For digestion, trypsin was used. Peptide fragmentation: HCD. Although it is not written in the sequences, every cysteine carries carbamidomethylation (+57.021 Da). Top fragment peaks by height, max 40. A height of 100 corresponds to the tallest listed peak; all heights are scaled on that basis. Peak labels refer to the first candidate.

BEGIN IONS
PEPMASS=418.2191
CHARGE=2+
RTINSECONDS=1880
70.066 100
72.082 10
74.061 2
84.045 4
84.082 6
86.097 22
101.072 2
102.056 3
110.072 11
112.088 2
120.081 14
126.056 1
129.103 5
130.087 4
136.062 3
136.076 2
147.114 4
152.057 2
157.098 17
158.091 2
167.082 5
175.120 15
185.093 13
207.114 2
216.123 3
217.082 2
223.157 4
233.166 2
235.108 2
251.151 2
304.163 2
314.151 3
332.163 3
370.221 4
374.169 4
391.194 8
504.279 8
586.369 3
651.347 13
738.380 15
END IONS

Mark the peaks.
70.07	P immonium
84.05	E-H2O immonium
86.10	L/I immonium
102.06	E immonium
112.09	R-NH3 immonium
120.08	F immonium
157.10	a2
158.09	y1-NH3
167.08	b2-H2O
175.12	y1
185.09	b2
207.11	int(SF-CO)
217.08	int(SE)
235.11	int(SF)
304.16	y2
314.15	b3-H2O
332.16	b3
374.17	y3-NH3
391.19	y3
504.28	y4
651.35	y5
738.38	y6

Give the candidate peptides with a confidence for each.
PSFISER, near certain

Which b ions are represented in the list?
b2 and b3.

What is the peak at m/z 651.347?
Identity of m/z 651.347: y5 - the last 5 residues (FISER), charge 1+.

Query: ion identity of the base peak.
m/z 70.066 is due to P immonium, that is, the immonium ion of proline.

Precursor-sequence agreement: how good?
The m/z calculates to 418.2191, so the error is +0.1 ppm.